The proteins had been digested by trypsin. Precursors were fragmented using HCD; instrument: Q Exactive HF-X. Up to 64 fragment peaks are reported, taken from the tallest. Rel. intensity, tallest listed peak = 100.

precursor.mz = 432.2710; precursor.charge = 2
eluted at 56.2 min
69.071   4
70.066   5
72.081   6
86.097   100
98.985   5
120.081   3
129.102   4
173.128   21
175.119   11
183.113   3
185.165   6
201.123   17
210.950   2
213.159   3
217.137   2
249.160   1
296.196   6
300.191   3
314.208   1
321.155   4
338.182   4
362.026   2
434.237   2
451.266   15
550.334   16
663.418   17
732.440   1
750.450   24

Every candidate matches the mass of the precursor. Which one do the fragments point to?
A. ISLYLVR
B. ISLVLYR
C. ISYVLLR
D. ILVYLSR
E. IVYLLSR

It is B, ISLVLYR. Totals of matched b and y ions: 6 for A, 8 for B, 4 for C, 2 for D and 3 for E.

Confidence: 99%
Identified fragments: Imm-V at 72.081 | Imm-L/I at 86.097 | a2 at 173.128 | y1 at 175.119 | b2-H2O at 183.113 | int LV-CO at 185.165 | b2 at 201.123 | int LV at 213.159 | b3-H2O at 296.196 | int SLV at 300.191 | b3 at 314.208 | y2-NH3 at 321.155 | y2 at 338.182 | y3-NH3 at 434.237 | y3 at 451.266 | y4 at 550.334 | y5 at 663.418 | y6-H2O at 732.440 | y6 at 750.450